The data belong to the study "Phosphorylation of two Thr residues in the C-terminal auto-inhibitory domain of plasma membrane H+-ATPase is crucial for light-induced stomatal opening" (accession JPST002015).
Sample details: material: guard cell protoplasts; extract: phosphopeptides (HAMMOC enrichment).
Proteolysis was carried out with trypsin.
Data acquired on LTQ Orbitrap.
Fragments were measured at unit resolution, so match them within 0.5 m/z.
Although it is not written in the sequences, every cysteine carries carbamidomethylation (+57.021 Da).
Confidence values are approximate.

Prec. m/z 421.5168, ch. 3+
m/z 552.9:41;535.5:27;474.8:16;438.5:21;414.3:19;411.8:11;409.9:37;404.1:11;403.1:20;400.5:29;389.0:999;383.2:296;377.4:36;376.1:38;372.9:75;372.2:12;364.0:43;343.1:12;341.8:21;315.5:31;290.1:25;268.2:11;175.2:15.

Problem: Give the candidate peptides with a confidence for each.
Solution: GTRVS(ph)FNMDR (prob. 98%)

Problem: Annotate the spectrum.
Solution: {"290.1": "y2", "341.8": "y5++", "372.9": "b7-H3PO4++", "389.0": "parent-H3PO4+++", "403.1": "y3-H2O", "438.5": "b8-H3PO4++", "552.9": "y8++"}

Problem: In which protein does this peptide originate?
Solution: Pyridoxal phosphate (PLP)-dependent transferases superfamily protein (At2g23520, F4IMJ8), residues 659 to 668; it is shared, with other genes numbering 2.

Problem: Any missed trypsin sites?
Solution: 1, after R3.

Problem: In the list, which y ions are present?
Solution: y2, y5 and y8.

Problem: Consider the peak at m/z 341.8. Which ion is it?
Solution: m/z 341.8 is labelled y5++, which refers to the last 5 residues (FNMDR), charge 2+.